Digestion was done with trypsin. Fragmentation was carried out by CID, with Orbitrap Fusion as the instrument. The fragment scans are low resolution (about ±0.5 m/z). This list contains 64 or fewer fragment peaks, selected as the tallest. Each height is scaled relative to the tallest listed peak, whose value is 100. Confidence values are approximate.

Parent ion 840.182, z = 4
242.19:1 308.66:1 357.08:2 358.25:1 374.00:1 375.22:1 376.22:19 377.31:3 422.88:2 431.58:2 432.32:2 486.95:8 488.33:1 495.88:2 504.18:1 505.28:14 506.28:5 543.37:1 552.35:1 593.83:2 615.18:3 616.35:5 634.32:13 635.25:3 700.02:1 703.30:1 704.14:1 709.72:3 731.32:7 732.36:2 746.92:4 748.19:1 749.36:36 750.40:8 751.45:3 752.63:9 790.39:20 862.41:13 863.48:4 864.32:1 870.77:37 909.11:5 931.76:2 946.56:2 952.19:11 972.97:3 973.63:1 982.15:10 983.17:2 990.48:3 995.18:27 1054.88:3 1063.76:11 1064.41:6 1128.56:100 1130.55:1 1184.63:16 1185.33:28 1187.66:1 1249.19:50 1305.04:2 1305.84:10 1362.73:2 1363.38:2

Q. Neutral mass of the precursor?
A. 3356.699 Da, calculated as (m/z − 1.00728) × 4.

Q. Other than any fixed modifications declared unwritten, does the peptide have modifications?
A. Yes. Mods: a TMT 6/10/11-plex tag on K26.

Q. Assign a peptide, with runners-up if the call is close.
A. TDQLTHLYTLIVHPDNTYEIQIDEEK[+229.1629]
Confidence: 99%

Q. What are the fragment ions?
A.
y1 376.22
y2 505.28
y3 634.32
y4 749.36
y5 862.41
y6 990.48
y6++ 495.88
b8++ 486.95
b17++ 982.15
b18++ 1063.76
b19+++ 752.63
b22+++ 870.77
b24+++ 952.19
b25+++ 995.18
y3-H2O 616.35
y4-H2O 731.32
b17-H2O++ 972.97
b20++ or y18-H2O++ 1184.63
y1 13C 377.31
y2 13C 506.28
y3 13C 635.25
y4-H2O 13C 732.36
y4 13C 750.40

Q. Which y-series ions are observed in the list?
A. y1, y2, y3, y4, y5 and y6.

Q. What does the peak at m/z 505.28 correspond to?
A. Ion: y2. m/z: 505.28. Corresponds to the last 2 residues (EK), charge 1+.

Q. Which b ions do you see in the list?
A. b8, b17, b18, b19, b22, b24 and b25.